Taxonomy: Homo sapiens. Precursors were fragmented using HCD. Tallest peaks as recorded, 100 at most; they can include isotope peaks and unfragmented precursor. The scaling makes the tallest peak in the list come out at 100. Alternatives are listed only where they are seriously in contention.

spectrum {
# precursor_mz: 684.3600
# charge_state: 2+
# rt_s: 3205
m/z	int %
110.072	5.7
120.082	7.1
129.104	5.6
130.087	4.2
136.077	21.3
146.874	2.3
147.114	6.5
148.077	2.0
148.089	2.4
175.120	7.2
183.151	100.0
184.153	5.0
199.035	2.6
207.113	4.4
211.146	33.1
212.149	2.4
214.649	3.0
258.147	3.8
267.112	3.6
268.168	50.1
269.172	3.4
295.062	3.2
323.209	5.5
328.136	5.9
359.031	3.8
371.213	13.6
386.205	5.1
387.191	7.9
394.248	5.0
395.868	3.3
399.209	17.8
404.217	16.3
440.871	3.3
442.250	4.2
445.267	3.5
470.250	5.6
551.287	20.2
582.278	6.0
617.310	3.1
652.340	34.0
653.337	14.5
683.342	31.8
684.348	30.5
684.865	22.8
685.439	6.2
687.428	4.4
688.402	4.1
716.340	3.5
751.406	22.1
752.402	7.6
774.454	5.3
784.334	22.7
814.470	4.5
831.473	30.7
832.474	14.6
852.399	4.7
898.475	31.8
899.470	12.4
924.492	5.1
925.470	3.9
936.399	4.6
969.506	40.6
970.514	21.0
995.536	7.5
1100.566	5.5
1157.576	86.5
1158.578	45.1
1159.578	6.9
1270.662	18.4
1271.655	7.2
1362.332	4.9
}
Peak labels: [(183.151, "a2"), (1157.576, "y10"), (268.168, "b3"), (1158.578, "y10 M+1"), (969.506, "y8"), (652.340, "y5"), (211.146, "b2"), (898.475, "y7"), (751.406, "y6"), (970.514, "y8 M+1"), (551.287, "y4"), (1270.662, "y11"), (399.209, "b4"), (404.217, "y3"), (371.213, "a4"), (387.191, "y3-NH3"), (1271.655, "y11 M+1"), (120.082, "F immonium"), (1159.578, "y10 M+2"), (147.114, "y1"), (129.104, "y1-H2O"), (470.250, "b5"), (386.205, "y3-H2O"), (184.153, "a2 M+1"), (442.250, "a5"), (130.087, "y1-NH3"), (258.147, "y2-H2O"), (269.172, "b3 M+1"), (212.149, "b2 M+1")]
Call: PLGMAFVTFQEK
Match confidence: secure
Close rivals: none
Mods: none; Chemical formula: C64H98N14O17S; Calculated mass: 1366.6955 Da; Explained intensity: 64%; Backbone bonds with an ion: 10 of 11; Protein match: Mechanosensitive cation channel TMEM63A (TMEM63A, O94886); Protein positions: 346-357; Taxon: Homo sapiens; Precursor neutral mass: 1366.705 Da; Order not fixed by the main ion series: Q10-E11